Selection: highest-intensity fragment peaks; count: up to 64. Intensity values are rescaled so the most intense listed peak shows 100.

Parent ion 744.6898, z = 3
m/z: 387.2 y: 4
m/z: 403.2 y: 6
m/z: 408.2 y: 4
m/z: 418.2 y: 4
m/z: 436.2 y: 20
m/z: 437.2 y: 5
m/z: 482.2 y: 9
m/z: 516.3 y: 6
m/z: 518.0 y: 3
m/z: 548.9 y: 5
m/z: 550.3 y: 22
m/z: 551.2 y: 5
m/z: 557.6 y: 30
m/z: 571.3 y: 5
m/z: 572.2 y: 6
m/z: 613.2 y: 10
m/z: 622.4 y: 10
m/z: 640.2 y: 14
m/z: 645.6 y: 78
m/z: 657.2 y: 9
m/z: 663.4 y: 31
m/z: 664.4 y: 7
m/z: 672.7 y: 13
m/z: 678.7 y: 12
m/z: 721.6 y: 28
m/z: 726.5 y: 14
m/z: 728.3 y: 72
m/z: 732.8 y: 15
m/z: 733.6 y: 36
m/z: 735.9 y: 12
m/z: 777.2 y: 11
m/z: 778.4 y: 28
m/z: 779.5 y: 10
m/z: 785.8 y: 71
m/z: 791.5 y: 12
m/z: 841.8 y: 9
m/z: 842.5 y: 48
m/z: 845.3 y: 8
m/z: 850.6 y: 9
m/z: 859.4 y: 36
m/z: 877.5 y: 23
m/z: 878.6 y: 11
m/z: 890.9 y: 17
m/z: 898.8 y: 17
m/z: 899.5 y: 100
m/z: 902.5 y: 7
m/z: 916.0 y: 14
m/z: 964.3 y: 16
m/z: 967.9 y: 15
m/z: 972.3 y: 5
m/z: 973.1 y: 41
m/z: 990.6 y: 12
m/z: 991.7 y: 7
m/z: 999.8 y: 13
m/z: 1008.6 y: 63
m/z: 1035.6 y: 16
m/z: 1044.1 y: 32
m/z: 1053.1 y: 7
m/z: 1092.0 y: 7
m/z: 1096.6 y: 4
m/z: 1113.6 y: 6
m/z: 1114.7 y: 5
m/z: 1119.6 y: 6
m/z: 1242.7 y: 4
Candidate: none found
Measured neutral mass: 2231.048 Da

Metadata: The analysed material came from Homo sapiens. Affinity purification coupled to triple SILAC quantification was used to map the interactomes of the box H/ACA RNP core proteins NHP2 and GAR1 in human cells, to identify assembly intermediates and associated factors. GFP-tagged baits were induced for 3 h in stable cell lines, and GFP-Trap immunoprecipitates from differently labelled control and bait cells were pooled and analysed together. Sample details: strain: HEK293 Flp-In T-REx; material: GFP-Trap immunoprecipitate from whole-cell extract; treatment: doxycycline induction of GFP-tagged bait; time: 3 h induction; extract: SDS-PAGE gel slices, in-gel trypsin digest; mixed silac conditions: parental control cells (light), GFP-NHP2 (medium), GFP-GAR1 (heavy). Enzyme used for proteolysis: trypsin. Instrument used: LTQ Orbitrap Elite. The fragment scans are low resolution (about ±0.5 m/z).